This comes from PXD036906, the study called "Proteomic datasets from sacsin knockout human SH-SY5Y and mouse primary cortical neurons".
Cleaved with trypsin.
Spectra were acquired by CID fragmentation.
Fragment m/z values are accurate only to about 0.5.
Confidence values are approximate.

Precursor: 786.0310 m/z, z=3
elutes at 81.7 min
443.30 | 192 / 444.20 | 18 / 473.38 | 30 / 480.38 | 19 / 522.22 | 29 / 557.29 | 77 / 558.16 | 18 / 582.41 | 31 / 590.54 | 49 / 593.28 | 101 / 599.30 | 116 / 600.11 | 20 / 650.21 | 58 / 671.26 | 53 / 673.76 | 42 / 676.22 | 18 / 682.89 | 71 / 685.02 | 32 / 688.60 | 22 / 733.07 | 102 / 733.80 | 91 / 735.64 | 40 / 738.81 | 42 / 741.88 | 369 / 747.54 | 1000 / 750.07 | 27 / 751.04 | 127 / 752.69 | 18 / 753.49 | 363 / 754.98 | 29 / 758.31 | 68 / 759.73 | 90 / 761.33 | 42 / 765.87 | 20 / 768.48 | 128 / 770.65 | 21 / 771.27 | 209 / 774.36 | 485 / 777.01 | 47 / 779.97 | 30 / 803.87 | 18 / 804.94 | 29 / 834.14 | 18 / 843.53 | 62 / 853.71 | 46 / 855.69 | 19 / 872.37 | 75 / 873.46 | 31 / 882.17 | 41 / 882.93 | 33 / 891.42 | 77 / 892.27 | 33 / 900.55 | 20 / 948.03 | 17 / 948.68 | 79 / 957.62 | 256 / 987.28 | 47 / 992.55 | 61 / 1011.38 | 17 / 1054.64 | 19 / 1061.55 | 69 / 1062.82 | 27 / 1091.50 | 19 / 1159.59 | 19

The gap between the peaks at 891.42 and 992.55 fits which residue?
A difference of 101.13 is observed; it matches threonine (T), residue mass 101.05.

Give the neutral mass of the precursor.
First m/z − 1.00728, then × 3: 2355.071 Da.

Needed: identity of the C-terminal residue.
Arginine, symbol R.

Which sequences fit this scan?
[TMT6plex]-SYLGPGSTS[Phospho]PLDNSNNPNGR [very high]

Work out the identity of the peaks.
y4 (443.30), y4 13C (444.20), y5 (557.29), y5 13C (558.16), b3 (593.28), y11^2+ (599.30), y6 (671.26), y12^2+ (682.89), y13^2+ (733.07), b5 (747.54), b13-H3PO4^2+ (751.04), parent-H3PO4^3+ (753.49), y7 (758.31), y14^2+ (777.01), y16-H3PO4^2+ (804.94), b14^2+ (843.53), y8 (872.37), b7 (891.42), b7 13C (892.27), b16^2+ (957.62), b8 (992.55), b9-H3PO4 (1061.55)